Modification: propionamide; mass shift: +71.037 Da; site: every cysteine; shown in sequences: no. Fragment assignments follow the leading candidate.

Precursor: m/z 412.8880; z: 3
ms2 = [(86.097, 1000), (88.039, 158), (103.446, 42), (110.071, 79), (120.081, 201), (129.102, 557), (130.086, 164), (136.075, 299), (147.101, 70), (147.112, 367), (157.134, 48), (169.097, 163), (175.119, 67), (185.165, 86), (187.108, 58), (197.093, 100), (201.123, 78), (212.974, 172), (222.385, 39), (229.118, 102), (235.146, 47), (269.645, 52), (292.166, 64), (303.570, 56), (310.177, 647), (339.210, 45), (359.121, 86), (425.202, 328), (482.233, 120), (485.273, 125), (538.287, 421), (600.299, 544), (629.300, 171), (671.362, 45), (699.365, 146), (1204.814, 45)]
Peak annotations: 147.112 (y1 +K), 310.177 (y2 +Y), 425.202 (y3 +D), 538.287 (y4 +I), 269.645 (y4^2+), 485.273 (b5), 600.299 (b6 +D), 699.365 (b7 +V), 129.102 (y1-18), 130.086 (y1-17), 292.166 (y2-18), 201.123 (int ID-28), 229.118 (int ID), 359.121 (int GADD), 86.097 (imm. L/I), 88.039 (imm. D), 136.075 (imm. Y)
Rank 1: KLGADDVIDYK - firm
PTMs: none
Calculated mass: 1235.6398 Da
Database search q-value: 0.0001
Source protein: NAD(P)H oxidoreductase RTN4IP1, mitochondrial (RTN4IP1, Q0VC50)
Species: Bos taurus
Residues whose order the peaks leave open: K1-D5

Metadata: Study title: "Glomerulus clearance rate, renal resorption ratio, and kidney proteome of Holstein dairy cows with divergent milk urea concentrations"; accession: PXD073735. The sample originates from Bos taurus. Protein cleavage by trypsin. The spectra were recorded on Q Exactive HF.